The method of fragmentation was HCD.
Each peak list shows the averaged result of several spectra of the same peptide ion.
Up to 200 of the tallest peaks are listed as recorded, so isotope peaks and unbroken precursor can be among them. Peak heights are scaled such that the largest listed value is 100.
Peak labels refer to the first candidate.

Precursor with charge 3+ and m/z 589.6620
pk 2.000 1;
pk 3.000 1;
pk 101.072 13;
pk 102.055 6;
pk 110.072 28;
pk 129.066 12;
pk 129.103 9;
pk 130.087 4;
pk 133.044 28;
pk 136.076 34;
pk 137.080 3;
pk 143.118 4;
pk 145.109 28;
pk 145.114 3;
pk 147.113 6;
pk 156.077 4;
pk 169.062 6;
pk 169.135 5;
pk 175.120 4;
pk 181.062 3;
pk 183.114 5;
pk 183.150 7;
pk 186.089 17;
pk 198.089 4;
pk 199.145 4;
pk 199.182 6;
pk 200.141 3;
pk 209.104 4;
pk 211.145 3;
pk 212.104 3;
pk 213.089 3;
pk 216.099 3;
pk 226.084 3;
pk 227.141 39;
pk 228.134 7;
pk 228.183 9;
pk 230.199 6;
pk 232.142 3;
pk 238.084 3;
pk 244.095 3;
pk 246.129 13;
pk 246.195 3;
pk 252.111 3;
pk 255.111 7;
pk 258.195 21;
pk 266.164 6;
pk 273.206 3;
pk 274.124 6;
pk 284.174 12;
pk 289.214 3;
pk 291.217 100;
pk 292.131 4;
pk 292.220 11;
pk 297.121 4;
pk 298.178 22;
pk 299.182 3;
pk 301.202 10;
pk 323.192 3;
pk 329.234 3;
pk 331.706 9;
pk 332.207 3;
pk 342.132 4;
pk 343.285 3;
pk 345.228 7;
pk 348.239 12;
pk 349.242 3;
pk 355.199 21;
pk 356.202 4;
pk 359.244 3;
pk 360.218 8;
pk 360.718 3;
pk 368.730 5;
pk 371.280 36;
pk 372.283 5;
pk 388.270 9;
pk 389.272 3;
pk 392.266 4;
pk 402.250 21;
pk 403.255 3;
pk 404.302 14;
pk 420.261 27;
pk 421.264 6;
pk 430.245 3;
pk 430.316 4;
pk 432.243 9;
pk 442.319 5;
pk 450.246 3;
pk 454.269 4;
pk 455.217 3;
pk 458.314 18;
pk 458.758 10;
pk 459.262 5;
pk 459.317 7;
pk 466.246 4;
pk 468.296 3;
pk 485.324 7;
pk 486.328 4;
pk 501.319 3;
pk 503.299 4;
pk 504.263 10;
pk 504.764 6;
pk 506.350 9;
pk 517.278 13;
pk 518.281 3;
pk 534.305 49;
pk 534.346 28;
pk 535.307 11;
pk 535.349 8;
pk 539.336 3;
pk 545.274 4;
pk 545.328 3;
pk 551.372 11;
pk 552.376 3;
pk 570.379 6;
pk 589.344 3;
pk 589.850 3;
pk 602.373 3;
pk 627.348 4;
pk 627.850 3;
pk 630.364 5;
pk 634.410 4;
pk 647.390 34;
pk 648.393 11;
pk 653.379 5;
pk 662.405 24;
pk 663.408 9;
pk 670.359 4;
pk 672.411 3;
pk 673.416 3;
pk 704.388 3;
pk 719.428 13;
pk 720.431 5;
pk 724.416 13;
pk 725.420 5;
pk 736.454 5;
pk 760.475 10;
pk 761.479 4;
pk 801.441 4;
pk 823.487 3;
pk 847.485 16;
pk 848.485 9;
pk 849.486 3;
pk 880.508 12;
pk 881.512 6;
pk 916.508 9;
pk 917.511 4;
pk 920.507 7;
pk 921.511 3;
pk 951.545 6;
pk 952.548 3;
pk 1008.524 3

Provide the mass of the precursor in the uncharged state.
In daltons, 1765.964, from (m/z − 1.00728) × 3.

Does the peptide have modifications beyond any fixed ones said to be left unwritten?
Yes. Modification list: an iTRAQ 4-plex tag on the N-terminus, carbamidomethylation on C7 and an iTRAQ 4-plex tag on K12.

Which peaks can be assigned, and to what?
291.22: y1 +K[iTRAQ4plex]
420.26: y2 +E
534.31: y3 +N
647.39: y4 +L
760.48: y5 +L
920.51: y6 +C[Carbamidomethyl]
466.25: y10(3+)
258.20: b1 +[iTRAQ4plex]-L
371.28: b2 +I
534.35: b3 +Y
662.41: b4 +Q
719.43: b5 +G
847.49: b6 +Q
273.21: y1-H2O
402.25: y2-H2O
517.28: y3-NH3
630.36: y4-NH3
230.20: a1
343.29: a2
506.35: a3
634.41: a4
186.09: internal-QG
200.14: internal-LN-CO
216.10: internal-NE-CO
226.08: internal-NE-H2O
228.13: internal-LN
244.10: internal-NE
246.13: internal-C[Carbamidomethyl]L-CO
274.12: internal-C[Carbamidomethyl]L
292.13: internal-YQ
101.07: immonium Q
102.06: immonium E
133.04: immonium C(cam)
136.08: immonium Y
145.11: whole tag
137.08: immonium Y iso1
292.22: y1 iso1
372.28: b2 iso1
403.26: y2-H2O iso1
421.26: y2 iso1
518.28: y3-NH3 iso1
535.31: y3 iso1
535.35: b3 iso1
648.39: y4 iso1
663.41: b4 iso1
720.43: b5 iso1
761.48: y5 iso1
848.49: b6 iso1
849.49: b6 iso2
921.51: y6 iso1

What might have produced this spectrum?
1. [iTRAQ4plex]-LIYQGQC[Carbamidomethyl]LLNEK[iTRAQ4plex] (confidence 99%)